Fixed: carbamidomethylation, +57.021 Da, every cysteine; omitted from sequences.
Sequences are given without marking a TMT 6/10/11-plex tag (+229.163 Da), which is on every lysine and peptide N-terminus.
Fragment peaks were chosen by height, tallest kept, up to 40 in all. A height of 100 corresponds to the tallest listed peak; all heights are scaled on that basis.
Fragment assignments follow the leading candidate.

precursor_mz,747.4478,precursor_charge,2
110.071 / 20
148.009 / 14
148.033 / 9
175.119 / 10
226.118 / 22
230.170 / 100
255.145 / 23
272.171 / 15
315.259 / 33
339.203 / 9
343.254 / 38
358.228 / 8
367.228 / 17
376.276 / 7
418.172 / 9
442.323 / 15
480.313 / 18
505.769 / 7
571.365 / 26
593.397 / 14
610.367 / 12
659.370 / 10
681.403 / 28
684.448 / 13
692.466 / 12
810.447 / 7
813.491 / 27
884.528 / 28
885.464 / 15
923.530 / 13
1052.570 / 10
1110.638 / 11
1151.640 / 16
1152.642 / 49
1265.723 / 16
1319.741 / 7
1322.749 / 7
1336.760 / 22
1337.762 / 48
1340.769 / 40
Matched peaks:
230.170  tag ion
343.254  b1
315.259  a1
884.528  b6
681.403  y6
813.491  b5
571.365  b3
255.145  y2-NH3
1151.640  y10
272.171  y2
442.323  b2
923.530  y8
684.448  b4
610.367  y5
175.119  y1
1052.570  y9
339.203  int PQL
810.447  y7
Top hit: IVELEAPQLPR (99%)
Formula: C65[13C]4H117N16[15N]O19; Calculated monoisotopic mass: 1492.8816 Da; Mass error: -0.4 ppm; Bonds covered: 8 of 10; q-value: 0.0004; Precursor neutral mass: 1492.881 Da

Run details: The peptides come from proteins digested with trypsin. The measurements were made on Orbitrap Fusion Lumos.